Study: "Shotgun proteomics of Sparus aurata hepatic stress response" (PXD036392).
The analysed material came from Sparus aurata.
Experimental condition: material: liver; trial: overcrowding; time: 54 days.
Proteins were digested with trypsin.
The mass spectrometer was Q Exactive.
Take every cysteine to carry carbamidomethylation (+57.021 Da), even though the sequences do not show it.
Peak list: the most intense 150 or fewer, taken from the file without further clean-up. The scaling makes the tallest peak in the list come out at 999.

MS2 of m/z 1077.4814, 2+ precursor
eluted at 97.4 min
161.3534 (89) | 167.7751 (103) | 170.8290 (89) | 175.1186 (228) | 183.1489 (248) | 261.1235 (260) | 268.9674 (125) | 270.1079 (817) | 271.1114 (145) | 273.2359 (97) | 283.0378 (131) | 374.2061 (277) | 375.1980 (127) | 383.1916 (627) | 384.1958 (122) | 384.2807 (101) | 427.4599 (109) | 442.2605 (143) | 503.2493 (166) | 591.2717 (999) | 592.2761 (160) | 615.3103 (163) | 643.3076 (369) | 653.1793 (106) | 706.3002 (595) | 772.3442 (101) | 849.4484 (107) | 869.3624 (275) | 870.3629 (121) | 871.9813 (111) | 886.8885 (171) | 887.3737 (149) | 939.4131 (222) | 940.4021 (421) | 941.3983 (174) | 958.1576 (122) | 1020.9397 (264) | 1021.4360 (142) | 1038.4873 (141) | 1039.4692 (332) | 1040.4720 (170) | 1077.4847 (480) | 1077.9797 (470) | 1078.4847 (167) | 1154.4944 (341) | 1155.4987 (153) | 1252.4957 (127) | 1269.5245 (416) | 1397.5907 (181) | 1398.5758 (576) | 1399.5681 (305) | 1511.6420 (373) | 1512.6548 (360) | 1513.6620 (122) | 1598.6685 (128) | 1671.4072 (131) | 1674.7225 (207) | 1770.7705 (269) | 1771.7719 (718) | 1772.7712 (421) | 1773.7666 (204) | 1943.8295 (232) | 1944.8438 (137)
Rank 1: LPGDPYLEDDVAYN[Deamidated]SEAER (secure, 99%)
Mods: deamidation on N14; Molecular formula: C93H136N22O37; Calculated mass: 2152.9437 Da; Explained intensity: 82%; Organism: Sparus aurata; Observed mass: 2152.948 Da; Stretches of unproven order: G3-D4, S15-E16, A17-E18
Ions assigned: y1 175.1186 | y3 375.1980 | y5 591.2717 | y6 706.3002 | y7 869.3624 | y8 940.4021 | y9 1039.4692 | y10 1154.4944 | y11 1269.5245 | y12 1398.5758 | y13 1511.6420 | y14 1674.7225 | y15 1771.7719 | y17 1943.8295 | y18++ 1020.9397 | b4 383.1916 | b6 643.3076 | y11-NH3 1252.4957 | a2 183.1489 | a6 615.3103 | prec++ 1077.4847 | internal-PY 261.1235 | internal-PGD 270.1079 | internal-PYL 374.2061 | internal-PYLE 503.2493 | internal-PGD iso1 271.1114 | b4 iso1 384.1958 | y5 iso1 592.2761 | y7 iso1 870.3629 | y8 iso1 941.3983 | y18++ iso1 1021.4360 | y9 iso1 1040.4720 | prec++ iso1 1077.9797 | prec++ iso2 1078.4847 | y10 iso1 1155.4987 | y12 iso1 1399.5681 | y13 iso1 1512.6548 | y13 iso2 1513.6620 | y15 iso1 1772.7712 | y15 iso2 1773.7666 | y17 iso1 1944.8438